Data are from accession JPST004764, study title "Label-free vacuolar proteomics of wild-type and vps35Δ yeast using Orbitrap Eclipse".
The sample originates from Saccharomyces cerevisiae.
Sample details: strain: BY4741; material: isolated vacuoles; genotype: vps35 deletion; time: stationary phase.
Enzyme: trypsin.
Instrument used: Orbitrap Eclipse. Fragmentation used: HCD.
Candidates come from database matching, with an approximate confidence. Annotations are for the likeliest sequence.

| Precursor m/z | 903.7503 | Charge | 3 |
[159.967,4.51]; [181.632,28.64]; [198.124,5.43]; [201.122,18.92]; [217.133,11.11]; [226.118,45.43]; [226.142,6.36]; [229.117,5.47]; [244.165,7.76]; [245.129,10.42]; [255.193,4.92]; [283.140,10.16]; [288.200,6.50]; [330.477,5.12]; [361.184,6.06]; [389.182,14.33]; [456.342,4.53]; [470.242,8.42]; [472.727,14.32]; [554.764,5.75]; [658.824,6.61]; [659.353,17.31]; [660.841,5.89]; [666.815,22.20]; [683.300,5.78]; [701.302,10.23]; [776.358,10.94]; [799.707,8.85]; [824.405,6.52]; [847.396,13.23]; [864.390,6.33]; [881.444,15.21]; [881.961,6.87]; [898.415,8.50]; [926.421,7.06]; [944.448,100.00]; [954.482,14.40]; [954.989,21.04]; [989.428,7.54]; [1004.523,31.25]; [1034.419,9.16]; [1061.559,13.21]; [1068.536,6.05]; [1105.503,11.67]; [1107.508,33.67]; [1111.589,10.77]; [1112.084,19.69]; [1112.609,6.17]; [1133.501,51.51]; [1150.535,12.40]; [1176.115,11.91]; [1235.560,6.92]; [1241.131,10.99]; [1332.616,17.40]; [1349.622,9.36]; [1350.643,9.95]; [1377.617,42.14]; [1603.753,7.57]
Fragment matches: y_2 +PK (244.165), y_7 (776.358), y_8 +A (847.396), y_9 +P (944.448), y_9^2 (472.727), y_10 +Y (1107.508), y_11 +Q (1235.560), y_12 +P (1332.616), y_12^2 (666.815), b_9 (1133.501), b_11 +PF (1377.617), y_4-NH3^2 (229.117), a_2 (283.140), a_9 (1105.503), a_11 (1349.622), internal-PQ-CO (198.124), internal-PF-CO (217.133), internal-PQ (226.118), internal-PF (245.129), internal-PQY (389.182)
Candidate: YFWLDHN(+0.98)GVPFPQYPAGMNETPK - moderate, 80%